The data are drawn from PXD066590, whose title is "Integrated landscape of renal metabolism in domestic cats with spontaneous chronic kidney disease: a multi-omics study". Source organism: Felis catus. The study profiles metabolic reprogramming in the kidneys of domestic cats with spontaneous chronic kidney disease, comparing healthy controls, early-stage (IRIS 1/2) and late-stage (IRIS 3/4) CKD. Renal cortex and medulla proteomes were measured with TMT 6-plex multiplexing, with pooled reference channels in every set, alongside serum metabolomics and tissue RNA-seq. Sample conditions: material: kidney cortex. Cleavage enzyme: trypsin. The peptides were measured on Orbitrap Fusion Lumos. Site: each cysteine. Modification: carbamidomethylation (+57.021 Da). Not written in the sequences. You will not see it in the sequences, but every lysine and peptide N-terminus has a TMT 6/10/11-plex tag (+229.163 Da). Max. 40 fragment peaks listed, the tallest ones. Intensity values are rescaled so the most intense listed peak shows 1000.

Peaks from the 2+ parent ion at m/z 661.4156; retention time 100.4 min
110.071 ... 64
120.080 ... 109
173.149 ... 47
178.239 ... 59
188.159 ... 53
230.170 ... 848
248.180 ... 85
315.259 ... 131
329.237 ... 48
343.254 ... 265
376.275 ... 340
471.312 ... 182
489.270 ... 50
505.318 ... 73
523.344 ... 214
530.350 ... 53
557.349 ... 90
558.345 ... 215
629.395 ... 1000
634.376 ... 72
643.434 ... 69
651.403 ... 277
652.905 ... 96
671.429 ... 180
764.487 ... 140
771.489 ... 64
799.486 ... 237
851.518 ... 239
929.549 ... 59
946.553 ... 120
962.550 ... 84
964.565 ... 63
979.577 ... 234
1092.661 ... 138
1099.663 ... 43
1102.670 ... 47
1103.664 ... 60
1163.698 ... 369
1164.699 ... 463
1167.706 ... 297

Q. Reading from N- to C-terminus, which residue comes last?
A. Residue: lysine (K).

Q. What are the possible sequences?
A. {"LQSIQFK": 0.99}

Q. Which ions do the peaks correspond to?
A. 120.080 [imm(F)]; 230.170 [whole tag]; 315.259 [a1]; 343.254 [b1]; 376.275 [y1]; 471.312 [b2]; 523.344 [y2]; 530.350 [a3]; 558.345 [b3]; 634.376 [y3-NH3]; 643.434 [a4]; 651.403 [y3]; 652.905 [precursor-NH3 2+]; 671.429 [b4]; 764.487 [y4]; 771.489 [a5]; 799.486 [b5]; 851.518 [y5]; 946.553 [b6]; 962.550 [y6-NH3]; 979.577 [y6]